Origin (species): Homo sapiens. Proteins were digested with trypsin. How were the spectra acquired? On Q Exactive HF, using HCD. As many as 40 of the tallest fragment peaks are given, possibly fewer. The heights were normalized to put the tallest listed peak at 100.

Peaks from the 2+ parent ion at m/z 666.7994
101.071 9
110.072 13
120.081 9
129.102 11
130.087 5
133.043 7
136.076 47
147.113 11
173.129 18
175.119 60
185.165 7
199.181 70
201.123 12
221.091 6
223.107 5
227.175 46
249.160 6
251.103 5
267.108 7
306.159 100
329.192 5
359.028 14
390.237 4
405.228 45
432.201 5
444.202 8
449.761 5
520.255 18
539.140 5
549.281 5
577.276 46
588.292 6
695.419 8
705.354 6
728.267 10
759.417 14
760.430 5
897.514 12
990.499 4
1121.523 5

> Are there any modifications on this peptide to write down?
Yes. Modification(s): trioxidation on C6.

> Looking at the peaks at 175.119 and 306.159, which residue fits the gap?
The step is 131.040; methionine (M) has residue mass 131.040 and matches it.

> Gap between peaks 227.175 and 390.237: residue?
Gap of 163.062 observed, consistent with residue mass 163.063 for tyrosine (Y).

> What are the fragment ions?
y1 = 175.12; y2 = 306.16; y3 = 405.23; y4 = 520.26; y5 = 577.28; y6 = 728.27; b2 = 227.18; b3 = 390.24; a2 = 199.18; internal-YS-CO = 223.11; internal-YS = 251.10; immonium Q = 101.07; immonium Y = 136.08

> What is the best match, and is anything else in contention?
ILYSQC(triox)GDVMR - 90%

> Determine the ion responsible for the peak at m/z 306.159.
m/z 306.159 is assigned as y2, that is, the last 2 residues (MR), charge 1+.

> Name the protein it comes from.
Myosin light chain 6B (MYL6B, P14649), residues 84 to 94 (other genes whose proteins hold it: 1).

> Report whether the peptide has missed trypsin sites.
None present.

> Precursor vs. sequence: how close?
The calculated m/z equals 666.7998; accordingly, the error equals -0.5 ppm.